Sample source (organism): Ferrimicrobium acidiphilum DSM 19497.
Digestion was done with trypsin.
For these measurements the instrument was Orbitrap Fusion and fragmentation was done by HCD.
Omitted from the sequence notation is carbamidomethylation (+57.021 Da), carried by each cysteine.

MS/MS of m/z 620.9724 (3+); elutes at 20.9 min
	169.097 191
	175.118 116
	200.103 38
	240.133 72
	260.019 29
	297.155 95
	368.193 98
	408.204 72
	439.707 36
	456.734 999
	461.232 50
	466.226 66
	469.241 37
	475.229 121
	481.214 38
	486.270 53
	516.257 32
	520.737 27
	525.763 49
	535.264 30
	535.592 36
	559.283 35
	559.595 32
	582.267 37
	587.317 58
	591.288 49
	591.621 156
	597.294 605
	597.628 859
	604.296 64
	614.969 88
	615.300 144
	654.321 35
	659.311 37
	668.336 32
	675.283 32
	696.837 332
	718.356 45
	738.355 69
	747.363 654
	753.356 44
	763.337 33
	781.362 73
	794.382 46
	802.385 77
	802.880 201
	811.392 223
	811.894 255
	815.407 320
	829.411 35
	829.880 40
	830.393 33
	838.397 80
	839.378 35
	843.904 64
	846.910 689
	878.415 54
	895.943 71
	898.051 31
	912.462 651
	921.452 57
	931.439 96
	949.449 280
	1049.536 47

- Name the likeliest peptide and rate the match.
  APAQTGQASHPPMTPVDR - 99%

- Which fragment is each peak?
  y8^2: 456.73
y17^3 iso1: 597.63
y16^2: 846.91
y14^2: 747.36
y8: 912.46
y17^3: 597.29
y13^2: 696.84
y7: 815.41
b10: 949.45
y15^2 iso1: 811.89
y15^2: 811.39
y15-NH3^2: 802.88
b2: 169.10
precursor-NH3^3: 615.30
b10^2: 475.23
y1: 175.12
b4: 368.19
b10-H2O: 931.44
int(PAQ): 297.16
precursor-H2O^3: 614.97
y16-NH3^2: 838.40
y15-H2O^2: 802.39
y7^2: 408.20
b3: 240.13
y14-H2O^2: 738.36
b10-H2O^2: 466.23
y11^2: 604.30
b17^2: 843.90
y5: 587.32
a10: 921.45
y4: 486.27
b9-H2O: 794.38
y6: 718.36
int(AQ): 200.10
b5: 469.24
b7: 654.32
y9-H2O^2: 516.26
y12^2: 668.34